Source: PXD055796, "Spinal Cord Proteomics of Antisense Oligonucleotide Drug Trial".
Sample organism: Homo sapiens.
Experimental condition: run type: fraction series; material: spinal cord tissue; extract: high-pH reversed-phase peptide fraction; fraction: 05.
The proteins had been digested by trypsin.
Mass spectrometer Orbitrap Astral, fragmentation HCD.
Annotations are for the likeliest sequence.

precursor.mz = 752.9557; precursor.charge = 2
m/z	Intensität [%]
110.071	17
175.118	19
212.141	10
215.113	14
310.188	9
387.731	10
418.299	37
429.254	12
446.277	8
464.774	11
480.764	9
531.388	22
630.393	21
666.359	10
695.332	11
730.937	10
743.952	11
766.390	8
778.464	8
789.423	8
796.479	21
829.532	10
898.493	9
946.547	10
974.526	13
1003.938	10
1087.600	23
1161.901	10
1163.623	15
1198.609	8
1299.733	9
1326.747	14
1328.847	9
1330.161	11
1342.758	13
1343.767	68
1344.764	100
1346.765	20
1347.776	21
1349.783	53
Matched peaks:
175.118,y(1)
446.277,y(4)
630.393,y(6)
974.526,y(9)
1087.600,y(10)
418.299,b(1)
531.388,b(2)
946.547,b(6)
215.113,y(2)-NH3
429.254,y(4)-NH3
743.952,p-H2O²⁺
Best hit: [+304.2071]-LLENTAITIGR
Conf.: 0.99
Elemental formula: C60[13C]7H118N16[15N]2O20; Calculated monoisotopic mass: 1503.8945 Da; Share of listed intensity explained: 27%; Cleavages seen: 6 of 10; Peptide ends: one end was not made by the enzyme; Residues whose order the peaks leave open: E3-T5, T8-G10